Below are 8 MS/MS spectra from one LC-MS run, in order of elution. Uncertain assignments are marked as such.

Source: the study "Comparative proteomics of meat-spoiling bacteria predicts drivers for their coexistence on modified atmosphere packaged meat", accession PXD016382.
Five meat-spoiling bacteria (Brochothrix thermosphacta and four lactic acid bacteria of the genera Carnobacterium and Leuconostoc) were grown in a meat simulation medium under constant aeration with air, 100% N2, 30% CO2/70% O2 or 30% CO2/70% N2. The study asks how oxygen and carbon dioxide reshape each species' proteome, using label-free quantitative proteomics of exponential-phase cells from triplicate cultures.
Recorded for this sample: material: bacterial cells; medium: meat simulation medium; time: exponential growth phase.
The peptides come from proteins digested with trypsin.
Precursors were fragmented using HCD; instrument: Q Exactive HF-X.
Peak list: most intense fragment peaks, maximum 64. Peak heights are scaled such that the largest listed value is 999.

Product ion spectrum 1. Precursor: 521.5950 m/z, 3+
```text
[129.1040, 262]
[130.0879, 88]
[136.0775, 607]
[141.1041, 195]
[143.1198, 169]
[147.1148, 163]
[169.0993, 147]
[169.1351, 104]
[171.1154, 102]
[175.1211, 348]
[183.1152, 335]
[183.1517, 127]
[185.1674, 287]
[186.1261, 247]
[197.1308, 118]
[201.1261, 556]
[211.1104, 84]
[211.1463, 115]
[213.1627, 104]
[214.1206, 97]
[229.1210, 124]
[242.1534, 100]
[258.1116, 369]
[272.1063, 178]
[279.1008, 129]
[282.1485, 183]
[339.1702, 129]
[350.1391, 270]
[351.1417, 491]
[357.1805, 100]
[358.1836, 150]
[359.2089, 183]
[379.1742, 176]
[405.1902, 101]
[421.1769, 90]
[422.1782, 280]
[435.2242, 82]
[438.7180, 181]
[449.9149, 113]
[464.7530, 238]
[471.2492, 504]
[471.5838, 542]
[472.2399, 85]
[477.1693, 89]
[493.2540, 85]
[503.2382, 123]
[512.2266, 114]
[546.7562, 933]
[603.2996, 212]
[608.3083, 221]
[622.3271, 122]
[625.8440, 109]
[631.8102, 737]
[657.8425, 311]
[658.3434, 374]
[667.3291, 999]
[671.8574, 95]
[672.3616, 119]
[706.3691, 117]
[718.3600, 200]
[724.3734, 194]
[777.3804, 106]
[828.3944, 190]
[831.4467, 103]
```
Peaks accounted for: 175.1211 [y(1)], 438.7180 [y(7)++], 503.2382 [y(8)++], 546.7562 [y(9)++], 603.2996 [y(10)++], 631.8102 [y(11)++], 667.3291 [y(12)++], 229.1210 [b(2)], 357.1805 [b(4)], 211.1104 [b(2)-H2O], 282.1485 [b(3)-H2O], 339.1702 [b(4)-H2O], 201.1261 [a(2)], 242.1534 [AGI internal]
Sequences that fit:
1. EVAGISEVRDESDR isolated at M+1	firm, 99%
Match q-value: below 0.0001

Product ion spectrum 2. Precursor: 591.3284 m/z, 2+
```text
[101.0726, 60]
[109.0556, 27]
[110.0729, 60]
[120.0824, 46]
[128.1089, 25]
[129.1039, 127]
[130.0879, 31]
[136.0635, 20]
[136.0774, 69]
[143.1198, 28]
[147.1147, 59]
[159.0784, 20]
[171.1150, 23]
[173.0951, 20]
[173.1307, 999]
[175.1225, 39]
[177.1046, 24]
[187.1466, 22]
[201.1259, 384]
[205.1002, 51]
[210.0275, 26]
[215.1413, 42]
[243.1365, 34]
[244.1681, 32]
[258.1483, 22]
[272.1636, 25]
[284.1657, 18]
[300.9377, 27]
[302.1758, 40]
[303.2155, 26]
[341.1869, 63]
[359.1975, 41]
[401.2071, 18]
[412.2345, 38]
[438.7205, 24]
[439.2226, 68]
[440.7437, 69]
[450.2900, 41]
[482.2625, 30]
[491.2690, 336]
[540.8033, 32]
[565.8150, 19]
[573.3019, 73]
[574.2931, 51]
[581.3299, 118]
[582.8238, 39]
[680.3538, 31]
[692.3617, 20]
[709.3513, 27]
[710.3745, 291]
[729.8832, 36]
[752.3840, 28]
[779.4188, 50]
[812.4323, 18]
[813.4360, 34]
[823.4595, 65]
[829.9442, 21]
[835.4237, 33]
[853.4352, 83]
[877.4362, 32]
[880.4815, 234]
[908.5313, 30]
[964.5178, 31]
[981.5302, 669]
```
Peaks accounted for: 147.1147 [y(1)], 303.2155 [y(2)], 450.2900 [y(3)], 581.3299 [y(4)], 710.3745 [y(5)], 823.4595 [y(6)], 412.2345 [y(6)++], 880.4815 [y(7)], 440.7437 [y(7)++], 981.5302 [y(8)], 491.2690 [y(8)++], 540.8033 [y(9)++], 201.1259 [b(2)], 302.1758 [b(3)], 359.1975 [b(4)], 129.1039 [y(1)-H2O], 130.0879 [y(1)-NH3], 692.3617 [y(5)-H2O], 482.2625 [y(8)-H2O++], 284.1657 [b(3)-H2O], 341.1869 [b(4)-H2O], 173.1307 [a(2)], 143.1198 [GI-CO internal], 159.0784 [TG internal], 171.1150 [GI internal], 215.1413 [IE-CO internal], 243.1365 [IE internal], 258.1483 [VTG internal], 272.1636 [TGI internal], 401.2071 [TGIE internal], 120.0824 [imm F]
Sequences that fit:
1. TVTGIEMFRK	firm, 99%
Precursor error: +12.5 ppm; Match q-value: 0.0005

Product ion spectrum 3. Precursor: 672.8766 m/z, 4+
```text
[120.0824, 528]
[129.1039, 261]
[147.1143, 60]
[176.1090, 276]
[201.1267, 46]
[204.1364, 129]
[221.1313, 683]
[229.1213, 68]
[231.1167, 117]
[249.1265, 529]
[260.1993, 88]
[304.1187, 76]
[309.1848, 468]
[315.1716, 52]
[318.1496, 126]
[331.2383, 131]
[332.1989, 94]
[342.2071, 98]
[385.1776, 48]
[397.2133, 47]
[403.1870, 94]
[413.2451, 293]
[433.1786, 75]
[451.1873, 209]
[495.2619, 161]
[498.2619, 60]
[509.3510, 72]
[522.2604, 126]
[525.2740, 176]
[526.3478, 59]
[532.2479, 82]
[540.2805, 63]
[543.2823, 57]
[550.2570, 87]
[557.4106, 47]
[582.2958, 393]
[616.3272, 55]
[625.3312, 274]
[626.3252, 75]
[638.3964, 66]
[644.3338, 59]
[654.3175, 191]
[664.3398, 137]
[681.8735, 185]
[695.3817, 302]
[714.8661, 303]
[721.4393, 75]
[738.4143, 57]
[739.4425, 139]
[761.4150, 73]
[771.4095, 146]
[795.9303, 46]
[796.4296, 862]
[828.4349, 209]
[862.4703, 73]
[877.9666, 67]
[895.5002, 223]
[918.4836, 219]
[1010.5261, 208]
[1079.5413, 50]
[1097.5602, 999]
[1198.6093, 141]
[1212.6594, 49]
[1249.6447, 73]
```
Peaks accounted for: 147.1143 [y(1)], 761.4150 [y(7)], 862.4703 [y(8)], 1249.6447 [y(12)], 625.3312 [y(12)++], 681.8735 [y(13)++], 738.4143 [y(14)++], 795.9303 [y(15)++], 918.4836 [y(18)++], 509.3510 [b(5)], 638.3964 [b(6)], 739.4425 [b(7)], 1212.6594 [b(12)], 129.1039 [y(1)-H2O], 616.3272 [y(12)-H2O++], 721.4393 [b(7)-H2O], 796.4296 [y(15)++ 13C]
Sequences that fit:
1. KLPAVETLGSTDIIGSDKTGTLTQNK isolated at M+1	good, 90%
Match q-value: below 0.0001

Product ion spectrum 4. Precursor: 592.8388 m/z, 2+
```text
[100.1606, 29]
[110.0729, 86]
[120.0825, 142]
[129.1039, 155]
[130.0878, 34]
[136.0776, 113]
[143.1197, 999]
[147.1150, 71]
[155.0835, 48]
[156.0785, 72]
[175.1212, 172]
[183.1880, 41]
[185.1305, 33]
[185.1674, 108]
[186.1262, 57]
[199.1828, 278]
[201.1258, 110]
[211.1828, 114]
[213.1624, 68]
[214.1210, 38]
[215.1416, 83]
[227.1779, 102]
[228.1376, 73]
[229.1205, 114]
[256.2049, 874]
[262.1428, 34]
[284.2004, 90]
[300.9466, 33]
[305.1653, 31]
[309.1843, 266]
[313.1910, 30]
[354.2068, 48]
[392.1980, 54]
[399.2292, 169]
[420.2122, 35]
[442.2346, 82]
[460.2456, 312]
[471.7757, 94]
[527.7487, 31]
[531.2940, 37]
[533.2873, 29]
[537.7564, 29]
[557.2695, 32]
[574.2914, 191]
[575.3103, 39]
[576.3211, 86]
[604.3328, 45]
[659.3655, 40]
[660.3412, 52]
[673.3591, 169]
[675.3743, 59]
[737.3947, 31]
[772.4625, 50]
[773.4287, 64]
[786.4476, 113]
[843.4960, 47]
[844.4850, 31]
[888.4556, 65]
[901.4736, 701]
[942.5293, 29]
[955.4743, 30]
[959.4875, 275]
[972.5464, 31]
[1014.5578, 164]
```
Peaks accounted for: 147.1150 [y(1)], 262.1428 [y(2)], 460.2456 [y(4)], 574.2914 [y(5)], 673.3591 [y(6)], 786.4476 [y(7)], 901.4736 [y(8)], 1014.5578 [y(9)], 284.2004 [b(2)], 399.2292 [b(3)], 129.1039 [y(1)-H2O], 130.0878 [y(1)-NH3], 442.2346 [y(4)-H2O], 143.1197 [a(1)], 256.2049 [a(2)], 185.1674 [IV-CO internal], 186.1262 [VN-CO internal], 201.1258 [ID-CO internal], 213.1624 [IV internal], 214.1210 [VN internal], 229.1205 [ID internal]
Sequences that fit:
1. [Carbamidomethyl]-LIDIVNPTDK	good, 85%
Precursor error: +15.3 ppm; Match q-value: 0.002

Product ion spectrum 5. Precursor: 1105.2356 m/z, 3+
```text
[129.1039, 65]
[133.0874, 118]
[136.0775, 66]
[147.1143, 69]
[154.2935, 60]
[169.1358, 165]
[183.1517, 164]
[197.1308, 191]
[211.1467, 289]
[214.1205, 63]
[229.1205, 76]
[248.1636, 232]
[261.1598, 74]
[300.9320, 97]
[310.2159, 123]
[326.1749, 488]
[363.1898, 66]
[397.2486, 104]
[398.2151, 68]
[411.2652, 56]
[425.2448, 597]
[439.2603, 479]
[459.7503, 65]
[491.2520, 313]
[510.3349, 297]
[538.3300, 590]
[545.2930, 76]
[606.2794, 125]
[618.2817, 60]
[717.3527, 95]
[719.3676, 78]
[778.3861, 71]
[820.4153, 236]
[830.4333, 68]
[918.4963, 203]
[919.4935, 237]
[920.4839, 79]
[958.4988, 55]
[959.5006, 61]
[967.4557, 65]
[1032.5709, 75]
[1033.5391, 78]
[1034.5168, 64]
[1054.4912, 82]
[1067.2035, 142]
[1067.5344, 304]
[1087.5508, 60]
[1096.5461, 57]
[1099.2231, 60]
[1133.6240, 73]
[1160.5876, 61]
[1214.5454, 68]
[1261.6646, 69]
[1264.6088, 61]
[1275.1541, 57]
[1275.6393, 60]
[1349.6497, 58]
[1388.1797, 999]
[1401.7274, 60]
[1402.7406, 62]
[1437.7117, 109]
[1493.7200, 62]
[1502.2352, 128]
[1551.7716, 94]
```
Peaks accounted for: 147.1143 [y(1)], 248.1636 [y(2)], 363.1898 [y(3)], 491.2520 [y(5)], 606.2794 [y(6)], 719.3676 [y(7)], 820.4153 [y(8)], 919.4935 [y(9)], 1032.5709 [y(10)], 1133.6240 [y(11)], 1261.6646 [y(12)], 1388.1797 [y(25)++], 1437.7117 [y(26)++], 1502.2352 [y(27)++], 1551.7716 [y(28)++], 1067.2035 [y(29)+++], 211.1467 [b(2)], 310.2159 [b(3)], 439.2603 [b(4)], 538.3300 [b(5)], 129.1039 [y(1)-H2O], 1493.7200 [y(27)-NH3++], 183.1517 [a(2)], 411.2652 [a(4)], 510.3349 [a(5)], 1099.2231 [prec-NH3+++], 169.1358 [PV-CO internal], 197.1308 [PV internal], 229.1205 [VE internal], 326.1749 [PVE internal], 425.2448 [PVEV internal], 1067.5344 [y(29)+++ 13C]
Sequences that fit:
1. IPVEVPETEWAGREDITEQTLVTIDGADTK isolated at M+1	good, 90%
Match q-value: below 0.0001

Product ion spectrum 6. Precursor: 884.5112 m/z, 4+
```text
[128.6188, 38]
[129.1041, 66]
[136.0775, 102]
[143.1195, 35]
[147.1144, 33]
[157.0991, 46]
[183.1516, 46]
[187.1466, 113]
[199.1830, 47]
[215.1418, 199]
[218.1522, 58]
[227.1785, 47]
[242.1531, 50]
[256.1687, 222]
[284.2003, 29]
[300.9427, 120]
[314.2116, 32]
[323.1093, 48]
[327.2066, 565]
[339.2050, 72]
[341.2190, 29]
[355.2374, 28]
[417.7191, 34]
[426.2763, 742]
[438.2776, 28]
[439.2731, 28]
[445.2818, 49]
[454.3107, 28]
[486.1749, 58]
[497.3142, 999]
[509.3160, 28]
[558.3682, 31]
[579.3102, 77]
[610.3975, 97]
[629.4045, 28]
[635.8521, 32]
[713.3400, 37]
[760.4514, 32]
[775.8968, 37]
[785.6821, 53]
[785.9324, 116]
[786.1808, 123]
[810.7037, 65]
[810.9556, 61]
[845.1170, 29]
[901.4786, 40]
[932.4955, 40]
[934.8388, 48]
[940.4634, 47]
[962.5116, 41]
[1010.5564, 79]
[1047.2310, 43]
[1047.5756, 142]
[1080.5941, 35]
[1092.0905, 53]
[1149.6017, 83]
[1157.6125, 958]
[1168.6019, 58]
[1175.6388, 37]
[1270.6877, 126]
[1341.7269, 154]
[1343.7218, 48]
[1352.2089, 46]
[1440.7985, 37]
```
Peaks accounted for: no ion series assigned
Sequences that fit: unknown

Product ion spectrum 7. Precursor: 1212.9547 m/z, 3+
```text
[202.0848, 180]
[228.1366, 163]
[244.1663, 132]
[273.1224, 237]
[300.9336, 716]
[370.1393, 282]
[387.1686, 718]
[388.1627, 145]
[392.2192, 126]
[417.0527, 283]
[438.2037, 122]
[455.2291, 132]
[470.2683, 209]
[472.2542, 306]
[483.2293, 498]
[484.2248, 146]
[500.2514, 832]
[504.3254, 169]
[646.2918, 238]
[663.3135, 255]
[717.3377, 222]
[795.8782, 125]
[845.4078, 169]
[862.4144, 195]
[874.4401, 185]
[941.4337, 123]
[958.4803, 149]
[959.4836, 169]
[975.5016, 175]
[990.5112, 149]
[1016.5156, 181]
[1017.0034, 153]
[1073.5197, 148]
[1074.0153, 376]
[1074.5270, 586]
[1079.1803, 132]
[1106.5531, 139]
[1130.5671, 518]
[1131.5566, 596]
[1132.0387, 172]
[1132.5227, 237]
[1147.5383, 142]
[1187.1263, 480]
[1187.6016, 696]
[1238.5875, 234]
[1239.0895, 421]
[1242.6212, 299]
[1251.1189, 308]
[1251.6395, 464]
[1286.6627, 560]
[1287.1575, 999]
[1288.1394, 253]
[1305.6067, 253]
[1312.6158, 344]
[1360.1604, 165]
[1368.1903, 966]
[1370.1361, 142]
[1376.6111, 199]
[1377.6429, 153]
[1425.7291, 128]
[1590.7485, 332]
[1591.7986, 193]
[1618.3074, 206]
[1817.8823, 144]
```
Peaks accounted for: 392.2192 [y(4)], 1147.5383 [y(11)], 1305.6067 [y(13)], 1376.6111 [y(14)], 1590.7485 [y(16)], 795.8782 [y(16)++], 845.4078 [y(17)++], 1817.8823 [y(19)], 1016.5156 [y(21)++], 1074.0153 [y(22)++], 1130.5671 [y(23)++], 1251.1189 [y(25)++], 1286.6627 [y(26)++], 1368.1903 [y(27)++], 1242.6212 [y(25)-NH3++], 228.1366 [VAG internal], 273.1224 [SNA internal], 1287.1575 [y(26)++ 13C]
Sequences that fit:
1. VFRSNANIYAQLIDDVAGVTLASASSHDTEVSGTK	fair, 75%

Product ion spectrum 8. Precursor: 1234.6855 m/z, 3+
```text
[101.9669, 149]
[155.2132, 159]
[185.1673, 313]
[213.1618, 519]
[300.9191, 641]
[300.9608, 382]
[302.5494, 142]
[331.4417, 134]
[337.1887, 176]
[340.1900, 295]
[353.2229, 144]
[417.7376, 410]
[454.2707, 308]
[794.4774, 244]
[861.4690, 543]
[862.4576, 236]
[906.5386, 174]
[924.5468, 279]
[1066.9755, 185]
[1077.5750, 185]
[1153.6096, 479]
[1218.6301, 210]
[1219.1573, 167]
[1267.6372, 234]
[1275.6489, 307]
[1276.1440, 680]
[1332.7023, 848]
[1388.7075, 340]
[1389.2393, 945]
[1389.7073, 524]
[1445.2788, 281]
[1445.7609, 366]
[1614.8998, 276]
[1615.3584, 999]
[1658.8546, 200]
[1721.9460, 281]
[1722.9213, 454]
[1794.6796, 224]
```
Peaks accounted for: 1721.9460 [y(15)], 861.4690 [y(15)++], 1153.6096 [y(21)++], 1275.6489 [y(23)++], 1445.2788 [y(26)++], 213.1618 [b(2)], 924.5468 [b(9)], 454.2707 [b(5)-H2O], 906.5386 [b(9)-H2O], 185.1673 [a(2)], 340.1900 [PEL internal], 1276.1440 [y(23)++ 13C]
Sequences that fit:
1. VLATSPELLLLDEPTSALDPVSSHNIEETLLNLR isolated at M+2	speculative, 30%
2. VLATSPELLLLDEPTSALDPVSSHN[Deamidated]IEETLLNLR isolated at M+1	speculative, 20%
3. VLATSPELLLLDEPTSALDPVSSHNIEETLLN[Deamidated]LR isolated at M+1	speculative, 10%
Deamidation and a 13C precursor both add about 1 Da.